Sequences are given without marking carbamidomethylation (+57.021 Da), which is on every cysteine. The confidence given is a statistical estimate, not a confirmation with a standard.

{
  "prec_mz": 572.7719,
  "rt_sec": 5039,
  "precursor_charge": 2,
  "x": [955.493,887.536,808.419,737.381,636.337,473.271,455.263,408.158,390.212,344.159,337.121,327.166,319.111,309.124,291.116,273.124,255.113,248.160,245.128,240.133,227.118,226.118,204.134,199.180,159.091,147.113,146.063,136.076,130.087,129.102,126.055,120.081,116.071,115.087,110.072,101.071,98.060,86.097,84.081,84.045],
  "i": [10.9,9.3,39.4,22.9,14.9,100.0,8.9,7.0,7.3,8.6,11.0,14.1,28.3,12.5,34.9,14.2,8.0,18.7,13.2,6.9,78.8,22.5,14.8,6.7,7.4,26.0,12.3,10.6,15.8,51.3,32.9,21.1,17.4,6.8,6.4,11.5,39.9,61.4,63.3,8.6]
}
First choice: [Acetyl]-M[Oxidation]FATYPQTK
Conf.: probable, 90%
PTMs: acetylation on the N-terminus and oxidation on M1 | Calculated monoisotopic mass: 1143.5270 Da | Explained intensity: 57% | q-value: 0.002 | Neutral mass: 1143.529 Da | Order not shown by the fragments: P6-Q7
Assignments: 84.045 = Q-NH3 immonium; 84.081 = K-NH3 immonium; 101.071 = Q immonium; 120.081 = F immonium; 129.102 = y1-H2O; 130.087 = y1-NH3; 136.076 = Y immonium; 147.113 = y1; 248.160 = y2; 273.124 = b2-CH4SO; 309.124 = a2; 319.111 = b2-H2O; 327.166 = int. PQT; 337.121 = b2; 344.159 = b3-CH4SO; 408.158 = b3; 455.263 = y4-H2O; 473.271 = y4; 636.337 = y5; 737.381 = y6; 808.419 = y7; 955.493 = y8

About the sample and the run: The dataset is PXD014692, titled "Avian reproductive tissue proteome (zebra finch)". Material from Taeniopygia guttata was analysed. Sample conditions: run type: fraction series; extract: RIPA buffer protein extract, SDS-PAGE in-gel tryptic digest. The proteins had been digested by trypsin. Fragmentation: HCD; instrument: Q Exactive.